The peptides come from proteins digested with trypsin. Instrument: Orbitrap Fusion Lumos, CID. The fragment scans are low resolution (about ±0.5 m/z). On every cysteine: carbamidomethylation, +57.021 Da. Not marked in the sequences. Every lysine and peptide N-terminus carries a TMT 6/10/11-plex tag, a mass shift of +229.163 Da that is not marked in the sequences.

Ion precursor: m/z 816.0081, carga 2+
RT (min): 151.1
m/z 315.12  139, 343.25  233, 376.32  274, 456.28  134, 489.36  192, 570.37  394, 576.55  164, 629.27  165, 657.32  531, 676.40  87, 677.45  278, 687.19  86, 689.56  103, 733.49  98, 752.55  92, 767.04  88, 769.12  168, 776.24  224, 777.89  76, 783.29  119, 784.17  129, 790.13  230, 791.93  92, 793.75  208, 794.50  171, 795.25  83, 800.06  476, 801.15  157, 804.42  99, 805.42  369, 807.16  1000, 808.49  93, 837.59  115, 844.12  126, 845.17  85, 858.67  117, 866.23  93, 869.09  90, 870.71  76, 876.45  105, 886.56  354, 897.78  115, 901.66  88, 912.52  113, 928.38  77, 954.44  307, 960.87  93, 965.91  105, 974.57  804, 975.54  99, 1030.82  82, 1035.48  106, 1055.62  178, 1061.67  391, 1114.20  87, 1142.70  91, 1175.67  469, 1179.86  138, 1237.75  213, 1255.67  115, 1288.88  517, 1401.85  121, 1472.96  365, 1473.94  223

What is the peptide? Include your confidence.
ILNSPTVTSIK
Certainty: 0.99

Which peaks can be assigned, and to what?
343.25 = b1 | 376.32 = y1 | 456.28 = b2 | 489.36 = y2 | 570.37 = b3 | 657.32 = b4 | 677.45 = y4 | 807.16 = prec-H2O^2 | 837.59 = b6-H2O | 954.44 = b7 | 974.57 = y7 | 975.54 = y7 iso1 | 1055.62 = b8 | 1061.67 = y8 | 1142.70 = b9 | 1175.67 = y9 | 1237.75 = b10-H2O | 1255.67 = b10 | 1288.88 = y10

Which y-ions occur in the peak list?
y1, y2, y4, y7, y8, y9 and y10.